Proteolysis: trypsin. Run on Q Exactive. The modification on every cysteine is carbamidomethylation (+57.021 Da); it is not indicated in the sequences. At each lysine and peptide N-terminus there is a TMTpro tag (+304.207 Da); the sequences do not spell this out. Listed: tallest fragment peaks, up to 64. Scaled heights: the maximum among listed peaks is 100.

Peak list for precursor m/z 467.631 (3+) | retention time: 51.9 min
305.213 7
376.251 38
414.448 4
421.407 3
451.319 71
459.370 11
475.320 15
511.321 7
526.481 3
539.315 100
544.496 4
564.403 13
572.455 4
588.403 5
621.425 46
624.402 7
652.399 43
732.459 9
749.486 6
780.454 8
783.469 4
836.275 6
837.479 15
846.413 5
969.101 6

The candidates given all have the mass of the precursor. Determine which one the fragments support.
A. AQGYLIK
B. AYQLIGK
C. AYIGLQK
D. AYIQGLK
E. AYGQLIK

Best fit: D
Ion matches (b and y): 4 for A, 5 for B, 5 for C, 9 for D and 5 for E.

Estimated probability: 95%
Fragment matches: 539.315 = b(2), 451.319 = y(1), 621.425 = y(3), 652.399 = b(3), 376.251 = b(1), 837.479 = b(5), 564.403 = y(2), 732.459 = y(4)-NH3, 780.454 = b(4), 511.321 = a(2), 305.213 = tag ion, 624.402 = a(3), 749.486 = y(4)